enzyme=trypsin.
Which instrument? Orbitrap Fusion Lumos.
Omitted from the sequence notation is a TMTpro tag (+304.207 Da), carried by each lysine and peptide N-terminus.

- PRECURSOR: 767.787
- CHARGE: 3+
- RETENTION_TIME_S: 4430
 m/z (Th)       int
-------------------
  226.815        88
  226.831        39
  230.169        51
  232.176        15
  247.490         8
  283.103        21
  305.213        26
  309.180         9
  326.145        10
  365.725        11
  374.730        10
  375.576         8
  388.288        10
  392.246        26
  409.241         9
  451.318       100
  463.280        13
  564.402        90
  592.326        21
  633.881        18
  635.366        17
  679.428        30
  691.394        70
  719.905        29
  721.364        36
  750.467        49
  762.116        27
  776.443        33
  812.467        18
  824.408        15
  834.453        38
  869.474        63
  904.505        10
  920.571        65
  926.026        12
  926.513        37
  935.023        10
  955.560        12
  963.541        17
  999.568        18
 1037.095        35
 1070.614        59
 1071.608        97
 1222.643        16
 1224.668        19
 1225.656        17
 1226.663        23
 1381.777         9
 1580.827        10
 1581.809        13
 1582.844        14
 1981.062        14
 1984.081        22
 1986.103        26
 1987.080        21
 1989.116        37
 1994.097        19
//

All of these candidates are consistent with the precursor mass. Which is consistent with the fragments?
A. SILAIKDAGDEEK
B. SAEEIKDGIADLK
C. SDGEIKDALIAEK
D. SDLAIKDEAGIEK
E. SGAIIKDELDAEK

Best fit: B
b and y ions that find a matching peak: 4 for A, 18 for B, 4 for C, 7 for D and 4 for E.

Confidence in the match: 0.99
Labelled peaks:
  451.318 y1
  564.402 y2
  691.394 b7^2
  920.571 y6
  869.474 b11^2
  750.467 y4
  834.453 b5
  721.364 b4
  776.443 b9^2
  679.428 y3
  719.905 b8^2
  762.116 prec-NH3^3
  392.246 b1
  305.213 cleaved tag
  592.326 b3
  633.881 b6^2
  463.280 b2
  926.026 b12^2
  955.560 y12^2
  1381.777 b7